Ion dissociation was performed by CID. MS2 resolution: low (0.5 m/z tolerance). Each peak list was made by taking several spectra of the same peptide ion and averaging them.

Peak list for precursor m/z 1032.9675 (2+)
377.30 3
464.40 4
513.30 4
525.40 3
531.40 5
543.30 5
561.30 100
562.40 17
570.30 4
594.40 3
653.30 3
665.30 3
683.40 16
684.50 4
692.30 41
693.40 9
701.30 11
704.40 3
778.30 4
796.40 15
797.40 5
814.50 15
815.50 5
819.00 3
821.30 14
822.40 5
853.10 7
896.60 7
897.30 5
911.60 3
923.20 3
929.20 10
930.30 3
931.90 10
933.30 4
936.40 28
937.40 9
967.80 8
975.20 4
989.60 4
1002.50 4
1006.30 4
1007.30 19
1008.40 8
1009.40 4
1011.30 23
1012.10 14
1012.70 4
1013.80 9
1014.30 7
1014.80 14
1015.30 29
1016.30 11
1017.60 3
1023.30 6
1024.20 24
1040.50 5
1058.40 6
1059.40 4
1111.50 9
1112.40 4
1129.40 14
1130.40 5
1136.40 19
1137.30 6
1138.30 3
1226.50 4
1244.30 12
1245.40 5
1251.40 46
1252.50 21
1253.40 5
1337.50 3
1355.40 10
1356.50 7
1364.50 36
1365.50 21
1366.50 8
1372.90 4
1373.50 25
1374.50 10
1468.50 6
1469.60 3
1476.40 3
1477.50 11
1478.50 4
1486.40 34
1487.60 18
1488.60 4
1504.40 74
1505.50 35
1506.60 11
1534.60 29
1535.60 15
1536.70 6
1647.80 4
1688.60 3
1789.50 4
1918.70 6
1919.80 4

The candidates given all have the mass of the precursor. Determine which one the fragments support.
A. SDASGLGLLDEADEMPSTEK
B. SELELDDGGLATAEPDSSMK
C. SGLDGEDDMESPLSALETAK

The answer is A. In terms of matched b and y ions, the counts are 29 for A, 2 for B and 8 for C.

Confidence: 99%
Ions assigned: 513.30 -> b6-H2O | 543.30 -> y5-H2O | 561.30 -> y5 | 562.40 -> y5 13C | 570.30 -> b7-H2O | 692.30 -> y6 | 693.40 -> y6 13C | 701.30 -> b8 | 796.40 -> b9-H2O | 797.40 -> b9-H2O 13C | 814.50 -> b9 | 815.50 -> b9 13C | 821.30 -> y7 | 822.40 -> y7 13C | 931.90 -> y18²⁺ | 936.40 -> y8 | 937.40 -> y8 13C | 1007.30 -> y9 | 1008.40 -> y9 13C | 1024.20 -> parent-H2O²⁺ | 1040.50 -> b11-H2O | 1058.40 -> b11 | 1059.40 -> b11 13C | 1111.50 -> b12-H2O | 1112.40 -> b12-H2O 13C | 1129.40 -> b12 | 1130.40 -> b12 13C | 1136.40 -> y10 | 1137.30 -> y10 13C | 1226.50 -> b13-H2O | 1251.40 -> y11 | 1252.50 -> y11 13C | 1364.50 -> y12 | 1365.50 -> y12 13C | 1373.50 -> b14 | 1374.50 -> b14 13C | 1477.50 -> y13 | 1478.50 -> y13 13C | 1504.40 -> b15 | 1505.50 -> b15 13C | 1534.60 -> y14 | 1535.60 -> y14 13C | 1647.80 -> y15 | 1688.60 -> b17 | 1918.70 -> b19 | 1919.80 -> b19 13C